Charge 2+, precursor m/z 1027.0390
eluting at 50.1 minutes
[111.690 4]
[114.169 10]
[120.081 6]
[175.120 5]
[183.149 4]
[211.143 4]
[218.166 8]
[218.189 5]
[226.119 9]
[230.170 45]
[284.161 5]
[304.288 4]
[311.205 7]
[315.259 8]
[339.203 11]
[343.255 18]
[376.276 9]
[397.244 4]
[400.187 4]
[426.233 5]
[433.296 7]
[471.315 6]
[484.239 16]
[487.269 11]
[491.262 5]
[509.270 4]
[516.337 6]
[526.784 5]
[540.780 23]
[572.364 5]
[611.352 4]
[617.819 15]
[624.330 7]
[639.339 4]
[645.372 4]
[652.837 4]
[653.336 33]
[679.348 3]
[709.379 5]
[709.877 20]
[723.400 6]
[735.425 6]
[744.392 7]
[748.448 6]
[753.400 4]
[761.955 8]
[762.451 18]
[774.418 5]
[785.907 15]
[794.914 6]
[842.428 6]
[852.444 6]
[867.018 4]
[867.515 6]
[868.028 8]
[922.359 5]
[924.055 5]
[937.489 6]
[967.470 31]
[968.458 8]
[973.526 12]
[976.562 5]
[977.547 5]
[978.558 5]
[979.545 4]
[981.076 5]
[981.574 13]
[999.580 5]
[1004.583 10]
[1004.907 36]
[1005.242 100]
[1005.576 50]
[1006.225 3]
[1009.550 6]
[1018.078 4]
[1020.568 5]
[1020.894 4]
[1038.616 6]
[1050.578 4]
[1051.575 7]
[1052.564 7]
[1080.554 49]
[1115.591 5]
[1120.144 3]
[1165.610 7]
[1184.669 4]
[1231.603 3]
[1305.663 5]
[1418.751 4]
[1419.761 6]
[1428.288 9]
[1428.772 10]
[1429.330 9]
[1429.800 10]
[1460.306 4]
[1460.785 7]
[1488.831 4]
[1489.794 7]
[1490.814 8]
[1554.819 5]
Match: (tmt)-AADHVEDLPGALSTLSDL - almost certain
Mods: a TMT 6/10/11-plex tag on the N-terminus; Chemical formula: C86[13C]4H146N21[15N]O32; Monoisotopic mass: 2052.0578 Da; Error: +2.7 ppm; Share of listed intensity explained: 30%; Bond coverage: 10 of 17; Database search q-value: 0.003
What each peak is:
- 226.119: internal PGA
- 230.170: tag ion
- 339.203: internal LPGA
- 426.233: internal PGALS
- 487.269: b3
- 617.819: b10^2
- 624.330: b4
- 653.336: b11^2
- 709.877: b12^2
- 723.400: b5
- 744.392: b13-H2O^2
- 753.400: b13^2
- 794.914: b14-H2O^2
- 852.444: b6
- 967.470: b7
- 973.526: y10
- 1052.564: a8
- 1080.554: b8
- 1305.663: b11
- 1418.751: b12
- 1419.761: b12 M+1

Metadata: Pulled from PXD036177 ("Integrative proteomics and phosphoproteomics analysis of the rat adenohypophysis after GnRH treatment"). The material is from Rattus norvegicus. The sample: material: adenohypophysis; multiplexed conditions: negative control and GnRH (gonadorelin) treated. Digestion protease: trypsin. Fragmentation by HCD; spectra measured on Q Exactive HF.